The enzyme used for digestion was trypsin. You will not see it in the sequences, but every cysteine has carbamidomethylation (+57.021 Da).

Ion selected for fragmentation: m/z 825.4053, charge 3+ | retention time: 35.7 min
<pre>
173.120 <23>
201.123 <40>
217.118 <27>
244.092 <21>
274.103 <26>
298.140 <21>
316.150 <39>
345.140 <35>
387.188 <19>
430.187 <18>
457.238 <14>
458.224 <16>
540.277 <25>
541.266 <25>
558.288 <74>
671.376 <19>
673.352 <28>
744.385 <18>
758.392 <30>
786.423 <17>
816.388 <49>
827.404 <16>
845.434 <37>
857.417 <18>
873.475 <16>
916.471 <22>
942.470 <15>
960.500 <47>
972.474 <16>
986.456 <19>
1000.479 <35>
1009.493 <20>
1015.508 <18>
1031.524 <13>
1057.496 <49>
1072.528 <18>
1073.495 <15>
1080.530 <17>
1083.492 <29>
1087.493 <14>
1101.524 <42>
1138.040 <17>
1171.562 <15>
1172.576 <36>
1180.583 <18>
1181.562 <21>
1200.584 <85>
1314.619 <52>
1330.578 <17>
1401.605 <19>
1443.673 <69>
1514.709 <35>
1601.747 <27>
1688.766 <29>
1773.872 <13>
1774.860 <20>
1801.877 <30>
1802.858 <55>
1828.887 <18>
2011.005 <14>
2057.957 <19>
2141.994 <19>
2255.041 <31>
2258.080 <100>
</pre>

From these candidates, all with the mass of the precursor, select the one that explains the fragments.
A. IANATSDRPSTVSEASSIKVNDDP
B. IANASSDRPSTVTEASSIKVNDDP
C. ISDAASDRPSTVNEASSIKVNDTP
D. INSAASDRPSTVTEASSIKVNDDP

C, namely ISDAASDRPSTVNEASSIKVNDTP. Match counts for b and y ions: 2 for A, 2 for B, 21 for C and 3 for D.

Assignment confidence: 99%
Assignments: b(2) at 201.123, y(2) at 217.118, internal-NE at 244.092, internal-SDA at 274.103, b(3)-H2O at 298.140, b(3) at 316.150, internal-SDAA at 345.140, b(4) at 387.188, internal-KVND at 457.238, b(5) at 458.224, y(6) at 673.352, y(7) at 786.423, b(8) at 816.388, y(8) at 873.475, y(9) at 960.500, a(10) at 972.474, b(10) at 1000.479, y(10) at 1031.524, b(11)-H2O at 1083.492, b(11) at 1101.524, b(23)-NH3 2+ at 1171.562, b(12) at 1200.584, b(13) at 1314.619, b(14) at 1443.673, b(15) at 1514.709, b(16) at 1601.747, b(17) at 1688.766, a(18) at 1773.872, a(18) iso1 at 1774.860, b(18) at 1801.877, b(20)-H2O at 2011.005, y(21)-NH3 at 2141.994, b(22) at 2258.080